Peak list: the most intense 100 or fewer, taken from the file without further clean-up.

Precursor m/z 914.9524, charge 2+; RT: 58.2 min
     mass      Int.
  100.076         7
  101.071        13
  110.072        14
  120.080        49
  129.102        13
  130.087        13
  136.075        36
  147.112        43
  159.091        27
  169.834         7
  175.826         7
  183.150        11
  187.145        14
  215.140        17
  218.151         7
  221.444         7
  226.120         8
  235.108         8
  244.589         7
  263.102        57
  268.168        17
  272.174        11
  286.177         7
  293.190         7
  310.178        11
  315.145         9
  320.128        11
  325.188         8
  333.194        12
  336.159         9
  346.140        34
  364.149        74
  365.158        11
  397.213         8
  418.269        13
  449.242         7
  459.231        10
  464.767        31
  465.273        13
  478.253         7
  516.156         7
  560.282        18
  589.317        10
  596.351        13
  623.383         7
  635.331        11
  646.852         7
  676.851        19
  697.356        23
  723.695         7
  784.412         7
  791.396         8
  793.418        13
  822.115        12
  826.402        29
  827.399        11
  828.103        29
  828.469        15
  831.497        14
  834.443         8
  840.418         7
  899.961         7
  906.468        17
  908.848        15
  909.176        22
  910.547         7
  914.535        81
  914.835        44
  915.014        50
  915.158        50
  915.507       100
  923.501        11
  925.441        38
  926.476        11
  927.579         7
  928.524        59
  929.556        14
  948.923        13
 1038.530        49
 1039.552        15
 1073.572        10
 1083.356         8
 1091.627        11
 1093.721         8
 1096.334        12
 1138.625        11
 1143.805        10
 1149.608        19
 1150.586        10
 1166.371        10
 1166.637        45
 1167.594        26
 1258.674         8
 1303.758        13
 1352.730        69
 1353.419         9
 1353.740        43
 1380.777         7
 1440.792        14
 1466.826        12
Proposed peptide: FDTLWQLVEHYSYK (near certain, 99%)
Elemental formula: C88H121N19O24; From protein: Tyrosine-protein kinase SYK (SYK, P43405); Protein positions: 234-247; Taxon: Homo sapiens; Order taken from the database: F1-D2, L4-Q6, V8-H10
Ion assignments: b3 (364.149) | b2 (263.102) | y8 (1038.530) | imm(F) (120.080) | y1 (147.112) | y7 (925.441) | imm(Y) (136.075) | b3-H2O (346.140) | imm(W) (159.091) | y4 (560.282) | imm(H) (110.072) | imm(Q) (101.071) | y1-H2O (129.102) | y1-NH3 (130.087) | y2 (310.178) | b4-H2O (459.231) | a3 (336.159) | y3 (397.213) | a2 (235.108)

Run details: The biological source of the sample is Homo sapiens. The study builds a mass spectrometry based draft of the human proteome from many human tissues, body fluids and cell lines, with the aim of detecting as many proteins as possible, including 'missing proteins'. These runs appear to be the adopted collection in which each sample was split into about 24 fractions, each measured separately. Peptides were generated by digestion with trypsin. Tandem mass spectra were obtained by HCD.